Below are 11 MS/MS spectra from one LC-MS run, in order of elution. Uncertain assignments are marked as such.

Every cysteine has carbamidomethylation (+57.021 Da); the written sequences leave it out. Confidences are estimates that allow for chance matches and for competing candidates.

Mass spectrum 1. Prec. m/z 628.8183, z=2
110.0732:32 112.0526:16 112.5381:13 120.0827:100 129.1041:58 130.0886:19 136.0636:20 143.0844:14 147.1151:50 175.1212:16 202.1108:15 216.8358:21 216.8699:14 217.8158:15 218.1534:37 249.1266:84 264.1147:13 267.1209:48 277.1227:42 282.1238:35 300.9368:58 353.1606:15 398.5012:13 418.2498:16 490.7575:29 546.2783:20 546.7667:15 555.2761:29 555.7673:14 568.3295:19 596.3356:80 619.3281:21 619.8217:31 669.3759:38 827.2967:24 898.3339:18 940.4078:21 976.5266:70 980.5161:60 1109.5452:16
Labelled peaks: no assignments
Putative peptide: none found

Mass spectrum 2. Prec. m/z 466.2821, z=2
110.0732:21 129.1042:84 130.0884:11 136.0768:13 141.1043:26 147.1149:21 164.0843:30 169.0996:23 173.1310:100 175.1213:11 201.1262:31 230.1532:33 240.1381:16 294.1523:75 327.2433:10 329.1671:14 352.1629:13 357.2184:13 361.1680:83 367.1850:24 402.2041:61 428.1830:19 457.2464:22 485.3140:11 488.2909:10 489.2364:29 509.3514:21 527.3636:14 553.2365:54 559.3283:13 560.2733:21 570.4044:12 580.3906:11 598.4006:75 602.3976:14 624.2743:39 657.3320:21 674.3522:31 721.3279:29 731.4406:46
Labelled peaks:
ion	m/z
y1 +K	147.1149
y5	602.3976
y6 +E	731.4406
b2 +SL	201.1262
y1-NH3	130.0884
y6-H2O²⁺	357.2184
a2	173.1310
Putative peptide: SLEEVKVK [35%]

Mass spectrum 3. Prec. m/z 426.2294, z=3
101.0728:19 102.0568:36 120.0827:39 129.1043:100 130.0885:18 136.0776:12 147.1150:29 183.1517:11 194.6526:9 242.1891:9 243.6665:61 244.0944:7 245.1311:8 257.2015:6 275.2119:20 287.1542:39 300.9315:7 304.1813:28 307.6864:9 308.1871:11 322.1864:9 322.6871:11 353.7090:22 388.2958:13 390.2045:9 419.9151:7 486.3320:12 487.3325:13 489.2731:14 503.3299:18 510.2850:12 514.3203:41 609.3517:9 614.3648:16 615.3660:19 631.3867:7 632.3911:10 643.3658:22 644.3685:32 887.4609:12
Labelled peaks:
ion	m/z
y1 +K	147.1150
y3 +NE	390.2045
y4 +V	489.2731
b8	887.4609
y1-NH3	130.0885
Putative peptide: CKITADVVNEK [45%]

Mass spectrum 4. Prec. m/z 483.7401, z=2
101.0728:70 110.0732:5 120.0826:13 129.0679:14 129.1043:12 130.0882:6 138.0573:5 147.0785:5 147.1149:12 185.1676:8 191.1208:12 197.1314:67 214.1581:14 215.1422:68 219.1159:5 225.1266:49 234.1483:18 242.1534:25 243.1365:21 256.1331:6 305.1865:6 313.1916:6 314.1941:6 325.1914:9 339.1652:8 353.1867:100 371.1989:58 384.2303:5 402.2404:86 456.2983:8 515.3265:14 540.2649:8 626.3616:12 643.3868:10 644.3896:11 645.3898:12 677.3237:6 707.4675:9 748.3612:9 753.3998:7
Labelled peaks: no assignments
Putative peptide: unknown

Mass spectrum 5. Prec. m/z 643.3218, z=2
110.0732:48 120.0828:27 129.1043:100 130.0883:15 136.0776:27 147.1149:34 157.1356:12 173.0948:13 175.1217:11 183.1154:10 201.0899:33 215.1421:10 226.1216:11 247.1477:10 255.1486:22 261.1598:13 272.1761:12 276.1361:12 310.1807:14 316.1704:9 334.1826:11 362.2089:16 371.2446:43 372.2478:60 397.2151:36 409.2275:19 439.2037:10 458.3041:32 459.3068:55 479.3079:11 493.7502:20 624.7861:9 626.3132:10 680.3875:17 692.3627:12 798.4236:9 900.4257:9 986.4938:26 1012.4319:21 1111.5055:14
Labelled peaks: no assignments
Putative peptide: not identified

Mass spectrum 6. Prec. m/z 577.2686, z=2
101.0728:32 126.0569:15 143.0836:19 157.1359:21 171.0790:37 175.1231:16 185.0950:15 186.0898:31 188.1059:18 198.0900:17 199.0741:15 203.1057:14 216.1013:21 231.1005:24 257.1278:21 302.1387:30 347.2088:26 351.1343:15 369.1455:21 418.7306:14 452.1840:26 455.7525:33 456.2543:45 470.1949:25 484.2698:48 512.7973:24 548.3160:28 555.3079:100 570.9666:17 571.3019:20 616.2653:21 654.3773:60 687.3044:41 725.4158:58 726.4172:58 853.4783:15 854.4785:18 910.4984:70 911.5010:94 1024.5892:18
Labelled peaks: no assignments
Putative peptide: none found

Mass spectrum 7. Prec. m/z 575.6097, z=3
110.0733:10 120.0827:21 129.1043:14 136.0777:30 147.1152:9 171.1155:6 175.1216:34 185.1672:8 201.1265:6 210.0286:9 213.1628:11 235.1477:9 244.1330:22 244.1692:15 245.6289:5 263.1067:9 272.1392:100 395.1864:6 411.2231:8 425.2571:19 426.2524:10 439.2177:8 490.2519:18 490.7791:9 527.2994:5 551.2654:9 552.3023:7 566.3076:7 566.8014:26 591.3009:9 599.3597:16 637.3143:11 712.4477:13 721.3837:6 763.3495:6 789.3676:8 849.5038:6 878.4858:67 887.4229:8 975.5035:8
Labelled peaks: no assignments
Putative peptide: unassigned

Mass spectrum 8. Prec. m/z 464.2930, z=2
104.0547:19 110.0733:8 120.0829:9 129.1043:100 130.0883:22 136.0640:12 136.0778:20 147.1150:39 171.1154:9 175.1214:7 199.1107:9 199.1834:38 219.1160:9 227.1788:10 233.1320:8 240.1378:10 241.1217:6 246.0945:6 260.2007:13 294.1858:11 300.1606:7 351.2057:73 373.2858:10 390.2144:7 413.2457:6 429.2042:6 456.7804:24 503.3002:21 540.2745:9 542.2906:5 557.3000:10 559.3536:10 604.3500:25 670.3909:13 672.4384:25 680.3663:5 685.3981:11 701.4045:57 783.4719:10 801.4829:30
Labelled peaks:
ion	m/z
y1 +R	175.1214
y3 +QS	390.2144
y4 +I	503.3002
y5 +T	604.3500
y6 +P	701.4045
y6²⁺	351.2057
b2 +LL	227.1788
a2	199.1834
Putative peptide: LLPTIQSR [90%]
Cleavages seen: 5 of 7
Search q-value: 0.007

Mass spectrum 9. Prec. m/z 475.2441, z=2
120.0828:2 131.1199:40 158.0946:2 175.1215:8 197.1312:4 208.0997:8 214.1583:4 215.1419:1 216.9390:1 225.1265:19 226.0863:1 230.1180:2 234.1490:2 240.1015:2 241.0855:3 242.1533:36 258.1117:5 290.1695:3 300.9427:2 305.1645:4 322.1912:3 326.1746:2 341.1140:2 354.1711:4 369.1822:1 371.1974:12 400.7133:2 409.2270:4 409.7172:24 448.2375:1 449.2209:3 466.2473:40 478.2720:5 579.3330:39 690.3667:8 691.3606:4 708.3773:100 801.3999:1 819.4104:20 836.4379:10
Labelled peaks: no assignments
Putative peptide: no confident match

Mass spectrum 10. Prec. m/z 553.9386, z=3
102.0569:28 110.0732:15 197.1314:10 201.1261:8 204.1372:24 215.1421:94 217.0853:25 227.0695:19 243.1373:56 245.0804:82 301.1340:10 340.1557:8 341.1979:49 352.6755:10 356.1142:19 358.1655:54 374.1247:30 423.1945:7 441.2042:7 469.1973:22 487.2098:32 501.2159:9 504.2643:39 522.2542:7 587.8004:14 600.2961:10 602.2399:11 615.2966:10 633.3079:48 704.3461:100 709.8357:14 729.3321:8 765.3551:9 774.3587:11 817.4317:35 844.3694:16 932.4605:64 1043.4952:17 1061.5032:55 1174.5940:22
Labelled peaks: no assignments
Putative peptide: no confident match

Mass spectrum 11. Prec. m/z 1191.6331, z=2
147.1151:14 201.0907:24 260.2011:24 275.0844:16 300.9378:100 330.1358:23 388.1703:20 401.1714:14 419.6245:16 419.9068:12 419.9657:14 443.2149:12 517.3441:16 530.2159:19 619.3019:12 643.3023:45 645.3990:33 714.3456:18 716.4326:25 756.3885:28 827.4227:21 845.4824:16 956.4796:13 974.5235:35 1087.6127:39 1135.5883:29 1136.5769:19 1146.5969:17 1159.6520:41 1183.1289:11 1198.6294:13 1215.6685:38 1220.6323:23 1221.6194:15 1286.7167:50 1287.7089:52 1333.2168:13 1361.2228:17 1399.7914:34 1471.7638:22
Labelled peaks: no assignments
Putative peptide: no peptide assigned

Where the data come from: Sample details: material: bacterial cells; medium: meat simulation medium; time: exponential growth phase. Peptides were produced with trypsin as the protease. Spectra were recorded on Q Exactive HF-X using HCD fragmentation.